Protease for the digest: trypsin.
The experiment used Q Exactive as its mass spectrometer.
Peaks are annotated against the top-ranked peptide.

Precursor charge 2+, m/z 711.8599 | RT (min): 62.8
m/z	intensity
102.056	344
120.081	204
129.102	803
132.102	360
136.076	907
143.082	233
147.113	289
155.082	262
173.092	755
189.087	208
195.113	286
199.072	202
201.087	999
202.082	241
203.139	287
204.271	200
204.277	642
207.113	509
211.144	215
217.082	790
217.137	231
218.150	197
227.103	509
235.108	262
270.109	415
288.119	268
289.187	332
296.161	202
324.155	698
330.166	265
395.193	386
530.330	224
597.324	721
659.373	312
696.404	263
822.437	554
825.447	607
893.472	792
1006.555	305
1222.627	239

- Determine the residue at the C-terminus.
  The residue is lysine (K).

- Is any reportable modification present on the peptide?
  Modifications to report: none.

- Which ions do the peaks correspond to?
  - y1+, 147.113
- y2+, 218.150
- y3+, 289.187
- y5+, 530.330
- y6+, 659.373
- y7+, 822.437
- y8+, 893.472
- y9+, 1006.555
- y11+, 1222.627
- b2+, 201.087
- b3+, 288.119
- y1-H2O+, 129.102
- b3-H2O+, 270.109
- a2+, 173.092
- int SEL, 330.166
- E immonium, 102.056
- Y immonium, 136.076

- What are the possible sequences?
  1) AESELAYELQAAK	99%